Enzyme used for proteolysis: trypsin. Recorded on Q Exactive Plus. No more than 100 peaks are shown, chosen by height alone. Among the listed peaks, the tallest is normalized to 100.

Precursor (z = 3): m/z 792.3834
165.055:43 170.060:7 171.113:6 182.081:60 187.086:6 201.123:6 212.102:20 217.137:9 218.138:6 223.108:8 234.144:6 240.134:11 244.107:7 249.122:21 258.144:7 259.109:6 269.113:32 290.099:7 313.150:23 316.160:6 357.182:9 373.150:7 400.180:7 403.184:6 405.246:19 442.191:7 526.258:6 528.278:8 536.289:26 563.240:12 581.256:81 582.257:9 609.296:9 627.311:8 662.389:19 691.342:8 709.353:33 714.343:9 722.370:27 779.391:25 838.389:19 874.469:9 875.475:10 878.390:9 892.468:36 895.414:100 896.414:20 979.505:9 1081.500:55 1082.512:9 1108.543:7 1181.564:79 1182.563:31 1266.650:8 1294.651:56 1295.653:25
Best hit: KYLMWGLSSDLWGEKPNTSY
Reliability: very strong, 99%
PTMs: none
Formula: C110H159N25O32S
Error: -0.8 ppm
Cleavages seen: 14 of 19
Precursor neutral mass: 2374.128 Da
Order taken from the database: K1-L3, S9-D10, P16-T18
Assigned peaks:
y1 +Y 182.081
y2 +S 269.113
y5 +PNT 581.256
y6 +K 709.353
y7 +E 838.389
y8 +G 895.414
y9 +W 1081.500
b3 +KYL 405.246
b4 +M 536.289
b5 +W 722.370
b6 +G 779.391
b7 +L 892.468
b8 +S 979.505
b10 +SD 1181.564
b11 +L 1294.651
y5-18 563.240
y6-18 691.342
y8-17 878.390
b7-18 874.469
a11 1266.650
internal GL 171.113
internal LS 201.123
internal PN 212.102
internal EK-18 240.134
internal WG 244.107
internal EK 258.144
internal SSD 290.099
internal PNT 313.150
internal WGE 373.150
internal PNTS 400.180
internal LSSD 403.184
y5 isotope 582.257
y8 isotope 896.414
y9 isotope 1082.512
b10 isotope 1182.563
b11 isotope 1295.653